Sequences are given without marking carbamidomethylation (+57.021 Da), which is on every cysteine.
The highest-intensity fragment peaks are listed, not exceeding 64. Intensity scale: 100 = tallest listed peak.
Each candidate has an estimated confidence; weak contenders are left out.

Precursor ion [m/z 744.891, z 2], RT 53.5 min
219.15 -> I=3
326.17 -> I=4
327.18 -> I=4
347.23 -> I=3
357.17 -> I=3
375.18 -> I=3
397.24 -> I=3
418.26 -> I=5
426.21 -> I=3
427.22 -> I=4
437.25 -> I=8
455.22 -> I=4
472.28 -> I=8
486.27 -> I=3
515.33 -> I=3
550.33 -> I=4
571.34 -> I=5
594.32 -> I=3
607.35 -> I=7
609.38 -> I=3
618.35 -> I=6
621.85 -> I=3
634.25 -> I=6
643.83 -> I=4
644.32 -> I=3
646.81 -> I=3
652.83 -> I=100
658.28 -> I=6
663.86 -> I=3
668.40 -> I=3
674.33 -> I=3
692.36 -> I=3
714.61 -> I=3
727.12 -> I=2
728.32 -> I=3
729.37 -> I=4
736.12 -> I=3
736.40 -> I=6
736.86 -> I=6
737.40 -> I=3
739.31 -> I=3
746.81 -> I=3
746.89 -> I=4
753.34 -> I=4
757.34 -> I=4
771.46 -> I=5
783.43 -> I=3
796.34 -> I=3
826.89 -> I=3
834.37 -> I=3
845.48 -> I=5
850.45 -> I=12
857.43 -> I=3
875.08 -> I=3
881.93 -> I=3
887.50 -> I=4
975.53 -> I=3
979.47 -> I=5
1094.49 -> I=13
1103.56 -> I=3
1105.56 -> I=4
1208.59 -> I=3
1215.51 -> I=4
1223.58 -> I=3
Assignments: 437.25 y3 +YVR | 550.33 y4 +I | 607.35 y5 +G | 736.40 y6 +E | 850.45 y7 +N | 979.47 y8 +E | 1094.49 y9 +D | 652.83 y11++ +PL | 643.83 y11-H2O++ | 644.32 y11-NH3++ | 326.17 int. PLD | 455.22 int. PLDE
Top candidate: ALPLDENEGIYVR, moderate; alternatively AIPLDENEGIYVR, very weak
I/L variants: identical fragment masses.
Observed mass: 1487.767 Da

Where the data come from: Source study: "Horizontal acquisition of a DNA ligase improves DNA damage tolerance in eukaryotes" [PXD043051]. Species of origin: Adineta vaga. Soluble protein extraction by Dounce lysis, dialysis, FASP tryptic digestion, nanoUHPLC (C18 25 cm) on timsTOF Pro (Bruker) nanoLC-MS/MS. Digested with trypsin. Analysis was carried out on timsTOF Pro.